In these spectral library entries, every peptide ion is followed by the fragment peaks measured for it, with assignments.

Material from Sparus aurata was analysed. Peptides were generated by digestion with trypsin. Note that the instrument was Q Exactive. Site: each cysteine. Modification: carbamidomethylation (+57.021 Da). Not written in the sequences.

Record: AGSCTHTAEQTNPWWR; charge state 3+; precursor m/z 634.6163
(136.075 398)
(147.076 98)
(147.112 152)
(155.081 57)
(159.091 67) "imm. W"
(169.133 72)
(175.118 231) "y1"
(180.101 80)
(181.096 79)
(185.091 51)
(187.143 46)
(195.075 59)
(201.122 68)
(207.112 47)
(212.102 67) "int(NP)"
(213.086 47)
(215.138 45)
(216.097 91) "b3"
(228.133 70)
(229.117 74)
(239.112 65) "int(TH)"
(240.097 96) "int(EQ-H2O)"
(242.185 67)
(256.143 51) "int(PW-CO)"
(258.107 72) "int(EQ)"
(260.195 70)
(284.137 75) "int(PW)"
(292.127 87)
(322.667 247) "y4++"
(344.169 48) "y2-NH3"
(353.180 54)
(357.703 46)
(361.196 144) "y2"
(362.662 117)
(376.184 86)
(455.211 48)
(458.183 54) "b9++"
(547.275 134) "y3"
(600.305 62)
(601.826 49)
(614.230 50) "b6"
(627.300 79) "y4-NH3"
(644.327 999) "y4"
(696.288 68)
(697.264 49) "b7-H2O"
(713.346 47)
(714.403 147)
(715.276 74) "b7"
(758.370 266) "y5"
(767.327 112)
(768.310 49) "b8-H2O"
(786.315 97) "b8"
(859.416 195) "y6"
(866.424 70)
(897.348 54) "b9-H2O"
(898.367 129)
(915.358 197) "b9"
(961.468 100)
(975.532 98)
(987.478 59) "y7"
(1011.447 71)
(1020.476 63)
(1025.474 105)
(1043.418 72) "b10"
Confidence: 99%